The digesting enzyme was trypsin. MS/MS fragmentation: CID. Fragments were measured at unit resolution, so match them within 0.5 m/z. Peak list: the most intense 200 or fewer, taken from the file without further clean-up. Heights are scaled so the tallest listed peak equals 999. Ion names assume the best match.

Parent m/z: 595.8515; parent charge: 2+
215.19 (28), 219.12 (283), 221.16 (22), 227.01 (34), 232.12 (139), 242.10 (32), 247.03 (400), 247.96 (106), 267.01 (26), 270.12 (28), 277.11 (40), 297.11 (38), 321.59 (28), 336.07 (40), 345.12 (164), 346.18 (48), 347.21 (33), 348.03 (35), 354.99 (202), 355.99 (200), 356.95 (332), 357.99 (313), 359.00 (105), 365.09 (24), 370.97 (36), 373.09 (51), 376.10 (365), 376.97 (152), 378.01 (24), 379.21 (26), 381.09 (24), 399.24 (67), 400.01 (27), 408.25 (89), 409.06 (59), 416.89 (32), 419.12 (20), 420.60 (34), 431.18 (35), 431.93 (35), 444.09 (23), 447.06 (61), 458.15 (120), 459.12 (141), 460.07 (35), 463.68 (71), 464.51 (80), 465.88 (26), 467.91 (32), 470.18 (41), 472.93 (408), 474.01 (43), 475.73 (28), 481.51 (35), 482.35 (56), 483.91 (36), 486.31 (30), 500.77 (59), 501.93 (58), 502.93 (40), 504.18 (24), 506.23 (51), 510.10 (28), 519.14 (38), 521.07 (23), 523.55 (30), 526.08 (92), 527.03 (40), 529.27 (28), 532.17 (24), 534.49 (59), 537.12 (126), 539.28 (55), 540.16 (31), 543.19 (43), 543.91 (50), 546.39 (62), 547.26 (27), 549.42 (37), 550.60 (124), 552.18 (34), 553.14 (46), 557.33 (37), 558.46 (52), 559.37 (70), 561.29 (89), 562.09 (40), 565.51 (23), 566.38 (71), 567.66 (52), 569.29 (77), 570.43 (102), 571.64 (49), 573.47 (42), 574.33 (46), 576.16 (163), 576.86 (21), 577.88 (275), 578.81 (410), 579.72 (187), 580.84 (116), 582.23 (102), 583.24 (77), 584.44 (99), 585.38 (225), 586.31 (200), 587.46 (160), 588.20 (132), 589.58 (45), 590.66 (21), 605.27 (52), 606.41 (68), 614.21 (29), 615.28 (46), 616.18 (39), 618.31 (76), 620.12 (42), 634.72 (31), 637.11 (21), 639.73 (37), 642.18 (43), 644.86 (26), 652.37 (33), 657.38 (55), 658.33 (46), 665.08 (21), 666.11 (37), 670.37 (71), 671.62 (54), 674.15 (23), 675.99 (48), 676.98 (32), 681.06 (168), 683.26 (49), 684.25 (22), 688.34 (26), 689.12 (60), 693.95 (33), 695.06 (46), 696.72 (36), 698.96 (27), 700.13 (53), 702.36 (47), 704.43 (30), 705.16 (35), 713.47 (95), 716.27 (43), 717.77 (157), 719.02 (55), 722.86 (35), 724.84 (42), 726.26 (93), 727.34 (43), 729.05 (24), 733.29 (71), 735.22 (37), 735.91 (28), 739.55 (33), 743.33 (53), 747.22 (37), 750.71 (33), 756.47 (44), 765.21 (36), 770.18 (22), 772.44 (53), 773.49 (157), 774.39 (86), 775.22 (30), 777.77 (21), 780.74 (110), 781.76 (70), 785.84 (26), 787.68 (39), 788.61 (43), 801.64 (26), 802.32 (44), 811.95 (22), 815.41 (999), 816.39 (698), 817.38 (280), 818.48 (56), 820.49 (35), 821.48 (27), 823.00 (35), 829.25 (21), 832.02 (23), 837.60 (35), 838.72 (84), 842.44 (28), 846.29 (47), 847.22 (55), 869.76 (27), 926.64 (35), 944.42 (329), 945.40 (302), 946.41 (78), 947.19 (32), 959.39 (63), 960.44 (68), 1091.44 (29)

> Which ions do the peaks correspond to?
232.12 (y2 +GR) | 345.12 (y3 +L) | 458.15 (y4 +L) | 605.27 (y5 +F) | 815.41 (y7 +PI) | 408.25 (y7++) | 944.42 (y8 +E) | 472.93 (y8++) | 247.03 (b2 +VF) | 376.10 (b3 +E) | 733.29 (b6 +PIF) | 219.12 (a2)

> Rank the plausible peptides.
VFEPIFLLGR [almost certain, 99%]

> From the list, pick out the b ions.
b2, b3 and b6.